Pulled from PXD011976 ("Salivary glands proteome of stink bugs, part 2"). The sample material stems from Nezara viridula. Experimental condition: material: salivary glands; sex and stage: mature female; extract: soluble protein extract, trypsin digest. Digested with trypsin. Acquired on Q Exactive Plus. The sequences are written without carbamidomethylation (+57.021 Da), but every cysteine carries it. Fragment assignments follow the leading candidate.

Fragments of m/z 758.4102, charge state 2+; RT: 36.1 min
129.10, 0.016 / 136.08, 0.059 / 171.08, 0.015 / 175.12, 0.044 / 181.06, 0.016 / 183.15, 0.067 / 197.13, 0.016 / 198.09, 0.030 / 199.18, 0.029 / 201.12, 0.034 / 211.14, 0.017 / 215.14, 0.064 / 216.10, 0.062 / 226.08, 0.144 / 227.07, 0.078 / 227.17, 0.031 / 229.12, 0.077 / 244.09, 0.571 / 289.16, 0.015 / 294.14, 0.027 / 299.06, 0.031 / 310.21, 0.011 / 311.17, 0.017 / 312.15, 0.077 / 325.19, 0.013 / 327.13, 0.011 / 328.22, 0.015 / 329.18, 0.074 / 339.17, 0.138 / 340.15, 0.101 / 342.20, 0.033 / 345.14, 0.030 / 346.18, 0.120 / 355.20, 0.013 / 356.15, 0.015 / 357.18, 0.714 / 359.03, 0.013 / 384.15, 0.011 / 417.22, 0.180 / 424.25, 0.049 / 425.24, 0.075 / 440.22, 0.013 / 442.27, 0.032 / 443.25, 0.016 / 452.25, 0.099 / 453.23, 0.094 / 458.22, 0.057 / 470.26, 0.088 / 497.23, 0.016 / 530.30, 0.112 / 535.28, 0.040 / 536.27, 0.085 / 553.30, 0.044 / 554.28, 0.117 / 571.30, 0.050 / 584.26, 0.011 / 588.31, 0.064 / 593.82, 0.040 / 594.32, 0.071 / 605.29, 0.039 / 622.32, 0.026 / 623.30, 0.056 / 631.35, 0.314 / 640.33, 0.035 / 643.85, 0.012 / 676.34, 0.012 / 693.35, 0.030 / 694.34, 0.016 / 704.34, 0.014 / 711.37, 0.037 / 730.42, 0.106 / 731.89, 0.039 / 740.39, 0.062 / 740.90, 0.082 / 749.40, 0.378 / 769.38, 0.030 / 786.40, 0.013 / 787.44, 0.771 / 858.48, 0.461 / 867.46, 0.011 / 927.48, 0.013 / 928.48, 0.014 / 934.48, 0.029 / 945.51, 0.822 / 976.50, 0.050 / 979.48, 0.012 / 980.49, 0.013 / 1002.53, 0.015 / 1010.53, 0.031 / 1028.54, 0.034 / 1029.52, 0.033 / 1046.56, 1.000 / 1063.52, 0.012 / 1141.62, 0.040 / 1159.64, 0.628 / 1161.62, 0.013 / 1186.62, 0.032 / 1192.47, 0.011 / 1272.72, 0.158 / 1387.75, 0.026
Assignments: 175.12 = y1 | 197.13 = int. LT-18 | 199.18 = int. IL-28 | 201.12 = int. VT | 215.14 = int. LT | 216.10 = a2 | 226.08 = b2-18 | 227.07 = b2-17 | 227.17 = int. IL | 229.12 = int. DI | 244.09 = b2 | 289.16 = y2 | 310.21 = int. ILT-18 | 328.22 = int. ILT | 329.18 = a3 | 339.17 = b3-18 | 340.15 = b3-17 | 342.20 = int. DIL | 346.18 = y3 | 357.18 = b3 | 417.22 = y4 | 442.27 = a4 | 443.25 = int. DILT | 452.25 = b4-18 | 453.23 = b4-17 | 470.26 = b4 | 530.30 = y5 | 553.30 = b5-18 | 554.28 = b5-17 | 571.30 = b5 | 631.35 = y6 | 640.33 = b6-18 | 711.37 = b7-18 | 730.42 = y7 | 749.40 = p-18^2 | 769.38 = b8-17 | 786.40 = b8 | 787.44 = y8 | 858.48 = y9 | 867.46 = b9-18 | 928.48 = y10-17 | 945.51 = y10 | 1029.52 = y11-17 | 1046.56 = y11 | 1141.62 = y12-18 | 1159.64 = y12 | 1272.72 = y13 | 1387.75 = y14
First choice: QDILTSAGVTLAGNR, probability 0.99
Modifications: none
Calculated monoisotopic mass: 1514.8053 Da
Mass error: +0.4 ppm
Intensity explained: 83%
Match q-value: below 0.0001
Protein match: Profilin (NEZAVI_LOCUS6331, A0A9P0MMB5)
Location: 53-67
Species: Nezara viridula